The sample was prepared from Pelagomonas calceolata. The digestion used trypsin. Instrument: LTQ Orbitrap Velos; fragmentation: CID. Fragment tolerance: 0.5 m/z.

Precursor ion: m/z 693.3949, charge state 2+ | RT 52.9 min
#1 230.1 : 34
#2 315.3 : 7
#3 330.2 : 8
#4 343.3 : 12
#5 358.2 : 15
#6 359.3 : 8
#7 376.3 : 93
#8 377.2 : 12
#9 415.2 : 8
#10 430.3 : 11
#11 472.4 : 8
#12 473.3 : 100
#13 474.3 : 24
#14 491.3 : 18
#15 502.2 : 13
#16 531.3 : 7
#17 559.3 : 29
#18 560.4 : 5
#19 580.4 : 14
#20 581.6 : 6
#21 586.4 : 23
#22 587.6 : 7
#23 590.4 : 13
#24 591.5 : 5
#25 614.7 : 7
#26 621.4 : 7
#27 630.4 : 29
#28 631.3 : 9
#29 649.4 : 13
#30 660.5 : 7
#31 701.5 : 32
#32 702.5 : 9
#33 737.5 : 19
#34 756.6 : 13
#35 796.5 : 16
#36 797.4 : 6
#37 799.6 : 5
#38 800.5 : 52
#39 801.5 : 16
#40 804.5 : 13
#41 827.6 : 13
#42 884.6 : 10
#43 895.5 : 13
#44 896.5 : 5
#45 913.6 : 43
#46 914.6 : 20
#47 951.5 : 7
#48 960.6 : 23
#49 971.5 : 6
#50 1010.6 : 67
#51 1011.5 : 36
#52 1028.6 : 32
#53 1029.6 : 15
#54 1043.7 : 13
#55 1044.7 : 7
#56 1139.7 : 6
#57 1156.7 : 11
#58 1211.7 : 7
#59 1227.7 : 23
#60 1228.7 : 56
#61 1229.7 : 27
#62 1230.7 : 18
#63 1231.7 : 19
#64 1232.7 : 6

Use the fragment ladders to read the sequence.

Precursor record: m/z 693.3949 | charge 2+ | neutral mass 1384.775 Da.

y series, C-terminal residue first, counted from water plus a proton (19.018):
y1 376.3: +357.3 = K(+229.16)
y2 491.3: +115.0 = D
y3 590.4: +99.1 = V
y4 737.5: +147.1 = F
y5 884.6: +147.1 = F
y6 971.5: +86.9 = S
y7 1028.6: +57.1 = G
MH+ minus the last y ion: 357.2 = Q with the terminal +229.16

b ions read from the N-terminal end; the starting point is a proton (1.007):
b1 358.2: +357.2 = Q with the terminal +229.16
b2 415.2: +57.0 = G
b3 502.2: +87.0 = S
b4 649.4: +147.2 = F
b5 796.5: +147.1 = F
b6 895.5: +99.0 = V
b7 1010.6: +115.1 = D
(MH+ - H2O) less the final b ion: 357.2 = K(+229.16)

(+229.16)-QGSFFVDK(+229.16), calculated mass 1384.776 Da, is the peptide that was matched.

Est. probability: 0.99
Ion assignments: y1 at 376.3, y2 at 491.3, y3 at 590.4, y4 at 737.5, y5 at 884.6, y6 at 971.5, y7 at 1028.6, b1 at 358.2, b2 at 415.2, b3 at 502.2, b4 at 649.4, b5 at 796.5, b6 at 895.5, b7 at 1010.6, y2-18 at 473.3, a1 at 330.2, a4 at 621.4, y1 iso1 at 377.2, y3 iso1 at 591.5, b5 iso1 at 797.4, b6 iso1 at 896.5, b7 iso1 at 1011.5, y7 iso1 at 1029.6